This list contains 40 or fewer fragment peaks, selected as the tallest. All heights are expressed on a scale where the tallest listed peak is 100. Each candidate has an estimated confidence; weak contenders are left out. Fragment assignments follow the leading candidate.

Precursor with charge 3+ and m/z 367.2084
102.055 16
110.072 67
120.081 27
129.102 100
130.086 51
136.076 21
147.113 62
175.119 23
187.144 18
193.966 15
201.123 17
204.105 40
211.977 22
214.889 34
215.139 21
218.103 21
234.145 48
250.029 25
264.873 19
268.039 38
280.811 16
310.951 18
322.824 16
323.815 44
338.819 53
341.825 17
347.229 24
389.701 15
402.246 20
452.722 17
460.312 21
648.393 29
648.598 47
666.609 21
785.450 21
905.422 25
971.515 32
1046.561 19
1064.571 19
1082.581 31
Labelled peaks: y_1 +K at 147.113; y_2 +S at 234.145; y_3 +L at 347.229; y_4 +L at 460.312; y_6 +ST at 648.393; y_7 +H at 785.450; y_9 +DA at 971.515; y_1-H2O at 129.102; y_1-NH3 at 130.086; b_4-NH3++ at 218.103; imm H at 110.072
Candidate peptides:
- KDAHSTLLSK - near certain
Monoisotopic mass: 1098.6033 Da; Error: +0.0 ppm; Bonds covered: 7 of 9; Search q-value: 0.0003; Protein's organism: Homo sapiens; Order not fixed by the main ion series: D2-A3, S5-T6

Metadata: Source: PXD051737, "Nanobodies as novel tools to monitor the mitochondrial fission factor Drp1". The biological source of the sample is Homo sapiens. Sample conditions: strain: HEK293; material: cell lysate pull-down (bound fraction); extract: nanotrap immunoprecipitation. Protein cleavage by trypsin. The experiment used Q Exactive HF as its mass spectrometer. Peaks come from MaxQuant's processed lists, in which most multiply charged fragments are given as 1+.